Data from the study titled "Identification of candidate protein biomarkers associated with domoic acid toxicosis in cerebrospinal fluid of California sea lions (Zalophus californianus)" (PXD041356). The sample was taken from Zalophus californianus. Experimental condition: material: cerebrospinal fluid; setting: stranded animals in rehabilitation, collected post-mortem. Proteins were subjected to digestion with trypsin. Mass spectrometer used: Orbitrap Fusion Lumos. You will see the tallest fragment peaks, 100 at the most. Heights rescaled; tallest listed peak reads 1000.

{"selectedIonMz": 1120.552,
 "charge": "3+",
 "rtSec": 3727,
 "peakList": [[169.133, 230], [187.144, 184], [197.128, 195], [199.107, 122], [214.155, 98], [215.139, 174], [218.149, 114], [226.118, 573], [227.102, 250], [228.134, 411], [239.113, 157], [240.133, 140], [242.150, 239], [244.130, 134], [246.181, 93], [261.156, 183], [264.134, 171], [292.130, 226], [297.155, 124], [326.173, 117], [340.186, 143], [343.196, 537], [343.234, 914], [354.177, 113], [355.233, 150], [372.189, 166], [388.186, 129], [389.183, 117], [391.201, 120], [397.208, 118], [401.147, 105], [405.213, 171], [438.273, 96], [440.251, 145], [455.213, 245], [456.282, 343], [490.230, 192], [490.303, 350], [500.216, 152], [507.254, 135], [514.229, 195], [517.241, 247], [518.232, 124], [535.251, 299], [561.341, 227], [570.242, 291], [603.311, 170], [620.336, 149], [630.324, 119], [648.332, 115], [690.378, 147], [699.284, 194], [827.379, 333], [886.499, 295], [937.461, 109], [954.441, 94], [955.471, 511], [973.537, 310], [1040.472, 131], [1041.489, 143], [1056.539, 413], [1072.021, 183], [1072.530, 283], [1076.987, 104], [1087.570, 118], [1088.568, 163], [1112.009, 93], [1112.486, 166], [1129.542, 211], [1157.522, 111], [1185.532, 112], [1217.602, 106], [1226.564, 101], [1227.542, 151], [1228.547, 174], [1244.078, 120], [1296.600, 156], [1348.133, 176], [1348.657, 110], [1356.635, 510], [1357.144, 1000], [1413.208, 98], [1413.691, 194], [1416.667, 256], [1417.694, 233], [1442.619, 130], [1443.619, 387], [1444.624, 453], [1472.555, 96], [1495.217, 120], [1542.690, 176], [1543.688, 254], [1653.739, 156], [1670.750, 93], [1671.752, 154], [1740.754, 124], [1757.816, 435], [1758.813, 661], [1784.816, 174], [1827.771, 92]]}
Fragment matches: 226.118 b(3)-H2O, 244.130 b(3), 246.181 y(2), 326.173 PVE internal, 340.186 LPE internal, 343.234 y(3), 354.177 b(4)-H2O, 372.189 b(4), 391.201 VQY internal, 397.208 PVEA internal, 405.213 QYL internal, 455.213 PELD internal, 490.303 y(4), 507.254 a(5), 517.241 b(5)-H2O, 518.232 b(5)-NH3, 535.251 b(5), 561.341 y(5), 570.242 PELDD internal, 620.336 a(6), 630.324 b(6)-H2O, 648.332 b(6), 690.378 y(6), 699.284 PELDDE internal, 886.499 y(8), 973.537 y(9), 1072.021 y(19)^2, 1072.530 y(28)^3, 1087.570 y(10), 1129.542 y(20)^2, 1185.532 b(21)-NH3^2, 1228.547 b(22)-H2O^2, 1348.133 y(24)-NH3^2, 1356.635 y(24)^2, 1357.144 y(24)^2 13C, 1413.208 y(25)^2, 1757.816 y(16), 1758.813 y(16) 13C
Likeliest peptide: GSVQYLPELDDEKKPEDAEENSPVEAFPVK
ID confidence: 99%
Modifications: none; Formula: C148H227N35O54; Theoretical neutral mass: 3358.6093 Da; Bonds covered: 16 of 29; Protein: Fetuin-B (FETUB, A0A6J2CI66); Residues: 300-329; Protein's organism: Zalophus californianus; Precursor neutral mass: 3358.634 Da